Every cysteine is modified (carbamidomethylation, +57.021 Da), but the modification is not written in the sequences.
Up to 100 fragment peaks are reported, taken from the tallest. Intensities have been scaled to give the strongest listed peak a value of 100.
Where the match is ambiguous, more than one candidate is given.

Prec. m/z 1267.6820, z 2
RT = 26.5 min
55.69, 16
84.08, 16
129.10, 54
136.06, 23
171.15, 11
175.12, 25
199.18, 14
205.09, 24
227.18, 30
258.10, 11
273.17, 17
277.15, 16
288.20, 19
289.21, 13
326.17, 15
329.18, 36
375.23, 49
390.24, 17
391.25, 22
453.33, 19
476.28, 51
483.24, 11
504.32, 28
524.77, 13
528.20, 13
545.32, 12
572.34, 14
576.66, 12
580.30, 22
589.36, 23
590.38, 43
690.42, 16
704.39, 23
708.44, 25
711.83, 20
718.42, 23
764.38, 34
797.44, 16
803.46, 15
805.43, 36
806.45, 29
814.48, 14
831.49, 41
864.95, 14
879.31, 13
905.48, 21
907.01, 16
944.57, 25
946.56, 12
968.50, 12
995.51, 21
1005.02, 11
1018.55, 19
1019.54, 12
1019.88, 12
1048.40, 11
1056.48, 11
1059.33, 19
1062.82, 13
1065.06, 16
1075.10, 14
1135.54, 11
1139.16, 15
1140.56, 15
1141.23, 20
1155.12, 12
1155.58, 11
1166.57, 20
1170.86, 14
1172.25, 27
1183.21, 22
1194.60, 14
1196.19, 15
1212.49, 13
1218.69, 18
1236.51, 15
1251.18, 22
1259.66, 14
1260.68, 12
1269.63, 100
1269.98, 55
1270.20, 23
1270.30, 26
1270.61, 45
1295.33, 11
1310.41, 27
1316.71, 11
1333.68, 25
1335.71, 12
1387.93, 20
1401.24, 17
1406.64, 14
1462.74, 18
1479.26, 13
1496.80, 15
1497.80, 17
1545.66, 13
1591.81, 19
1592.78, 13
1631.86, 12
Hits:
1) IIYLSQLLQEDSLNVTDLTSLR (confidence 0.99)
Cleavages seen: 15 of 21
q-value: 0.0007
Stretches of unproven order: L4-Q6, S12-L13, N14-V15, S20-L21
Assigned peaks: {"175.12": "y1", "199.18": "a2", "227.18": "b2", "375.23": "y3", "390.24": "b3", "476.28": "y4", "572.34": "b5-H2O", "589.36": "y5", "690.42": "a6", "704.39": "y6", "718.42": "b6", "805.43": "y7", "814.48": "b7-NH3", "831.49": "b7", "944.57": "b8", "1018.55": "y9", "1218.69": "y11", "1316.71": "b11", "1333.68": "y12", "1462.74": "y13"}

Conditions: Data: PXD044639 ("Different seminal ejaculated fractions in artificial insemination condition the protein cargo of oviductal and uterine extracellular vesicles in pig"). The biological source of the sample is Sus scrofa domesticus. Sample details: strain: Large White x Landrace crossbred sows; time: day 6 after onset of estrus or insemination; method: Agilent 6550 Q-TOF, reversed-phase C18, positive ESI, auto MS/MS. The protein sample was treated with trypsin for digestion. Fragmentation technique: CID.